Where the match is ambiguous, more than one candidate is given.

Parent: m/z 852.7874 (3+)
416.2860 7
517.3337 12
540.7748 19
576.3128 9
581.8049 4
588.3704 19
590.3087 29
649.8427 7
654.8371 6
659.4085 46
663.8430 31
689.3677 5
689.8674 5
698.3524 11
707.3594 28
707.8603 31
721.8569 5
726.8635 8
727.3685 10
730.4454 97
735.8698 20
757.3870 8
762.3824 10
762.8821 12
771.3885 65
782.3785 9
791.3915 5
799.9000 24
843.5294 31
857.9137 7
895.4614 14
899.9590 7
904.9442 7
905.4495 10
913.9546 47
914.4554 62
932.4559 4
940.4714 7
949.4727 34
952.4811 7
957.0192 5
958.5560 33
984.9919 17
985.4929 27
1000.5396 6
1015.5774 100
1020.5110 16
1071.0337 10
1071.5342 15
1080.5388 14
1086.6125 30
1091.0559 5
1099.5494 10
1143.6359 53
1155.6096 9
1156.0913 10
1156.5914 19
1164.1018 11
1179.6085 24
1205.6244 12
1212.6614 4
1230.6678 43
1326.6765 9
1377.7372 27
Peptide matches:
#1 TKEQASHLGGAVFSGAGN[Deamidated]IAAATGLVK (prob. 99%)
Formula: C111H182N32O37 | Theoretical neutral mass: 2555.3344 Da | Mass error: +2.3 ppm | Bonds covered: 20 of 26 | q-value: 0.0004 | Source protein: Beta-synuclein (SNCB, Q16143) | Stretches of unproven order: T1-K2, E3-H7, G10-A11
Marked peaks:
| m/z | ion |
|---|---|
| 1015.5774 | y11 |
| 730.4454 | y8 |
| 771.3885 | b16(2+) |
| 914.4554 | b19(2+) iso1 |
| 1143.6359 | y13 |
| 913.9546 | b19(2+) |
| 659.4085 | y7 |
| 1230.6678 | y14 |
| 949.4727 | b20(2+) |
| 958.5560 | y10 |
| 663.8430 | b13(2+) |
| 843.5294 | y9 |
| 707.8603 | b14(2+) iso1 |
| 1086.6125 | y12 |
| 590.3087 | b12(2+) |
| 707.3594 | b14(2+) |
| 1377.7372 | y15 |
| 985.4929 | b21(2+) iso1 |
| 799.9000 | b17(2+) |
| 1179.6085 | b12 |
| 735.8698 | b15(2+) |
| 540.7748 | b11(2+) |
| 588.3704 | y6 |
| 1156.5914 | b25(2+) iso1 |
| 984.9919 | b21(2+) |
| 1020.5110 | b22(2+) |
| 1071.5342 | b23(2+) iso1 |
| 895.4614 | b8 |
| 1080.5388 | b11 |
| 517.3337 | y5 |
| 762.8821 | b16-NH3(2+) |
| 1205.6244 | b26(2+) |
| 698.3524 | b14-H2O(2+) |
| 1164.1018 | y25(2+) |
| 1099.5494 | b24(2+) |
| 1156.0913 | b25(2+) |
| 1071.0337 | b23(2+) |
| 727.3685 | b15-H2O(2+) iso1 |
| 762.3824 | b16-H2O(2+) |
| 905.4495 | b19-NH3(2+) |
| 1326.6765 | b13 |
| 782.3785 | b7 |
| 726.8635 | b15-H2O(2+) |
| 904.9442 | b19-H2O(2+) |
| 940.4714 | b20-H2O(2+) |
| 416.2860 | y4 |
| 952.4811 | b9 |
| 654.8371 | b13-H2O(2+) |
| 689.8674 | y15(2+) iso1 |
| 791.3915 | b17-NH3(2+) |
| 689.3677 | y15(2+) |
| 1212.6614 | y14-H2O |

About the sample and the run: The biological material was derived from Homo sapiens. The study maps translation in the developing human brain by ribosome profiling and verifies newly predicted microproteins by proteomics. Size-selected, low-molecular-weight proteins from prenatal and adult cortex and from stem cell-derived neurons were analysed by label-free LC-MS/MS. Recorded for this sample: material: cerebral cortex; time: adult. The digestion used trypsin. Acquired on LTQ Orbitrap Velos with CID.